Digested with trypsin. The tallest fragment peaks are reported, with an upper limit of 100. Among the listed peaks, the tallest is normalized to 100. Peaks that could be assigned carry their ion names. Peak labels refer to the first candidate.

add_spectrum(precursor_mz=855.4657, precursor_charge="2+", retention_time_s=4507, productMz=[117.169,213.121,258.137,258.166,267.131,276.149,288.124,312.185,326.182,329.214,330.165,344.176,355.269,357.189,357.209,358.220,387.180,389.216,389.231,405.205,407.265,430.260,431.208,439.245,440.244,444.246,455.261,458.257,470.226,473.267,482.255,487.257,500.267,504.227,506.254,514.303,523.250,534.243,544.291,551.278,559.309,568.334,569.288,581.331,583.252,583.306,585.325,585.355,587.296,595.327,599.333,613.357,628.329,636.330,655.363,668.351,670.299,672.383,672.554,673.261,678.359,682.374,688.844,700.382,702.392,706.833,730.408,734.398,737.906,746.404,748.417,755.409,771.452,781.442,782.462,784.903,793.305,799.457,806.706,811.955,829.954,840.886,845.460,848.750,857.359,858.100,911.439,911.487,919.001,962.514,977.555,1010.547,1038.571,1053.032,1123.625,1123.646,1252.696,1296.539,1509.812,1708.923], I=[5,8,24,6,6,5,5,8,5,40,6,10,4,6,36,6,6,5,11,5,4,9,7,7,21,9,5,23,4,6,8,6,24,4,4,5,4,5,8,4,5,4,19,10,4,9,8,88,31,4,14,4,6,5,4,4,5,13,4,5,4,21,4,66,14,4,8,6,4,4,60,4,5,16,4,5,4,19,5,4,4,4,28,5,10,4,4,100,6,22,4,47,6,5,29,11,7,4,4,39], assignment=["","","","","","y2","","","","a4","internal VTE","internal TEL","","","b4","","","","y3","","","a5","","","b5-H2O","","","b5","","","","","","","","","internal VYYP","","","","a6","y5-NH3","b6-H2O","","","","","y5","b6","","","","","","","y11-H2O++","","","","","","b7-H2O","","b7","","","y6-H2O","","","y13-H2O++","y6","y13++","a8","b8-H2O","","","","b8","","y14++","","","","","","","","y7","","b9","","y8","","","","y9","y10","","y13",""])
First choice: SLGVTELVYYPVLEK (0.99)
Modified residues: none; Calculated monoisotopic mass: 1708.9287 Da; Precursor error: -7.0 ppm; Matched intensity: 58%; Bonds covered: 11 of 14; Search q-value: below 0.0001; Neutral mass: 1708.917 Da; Order not shown by the fragments: G3-V4, P11-V12, E14-K15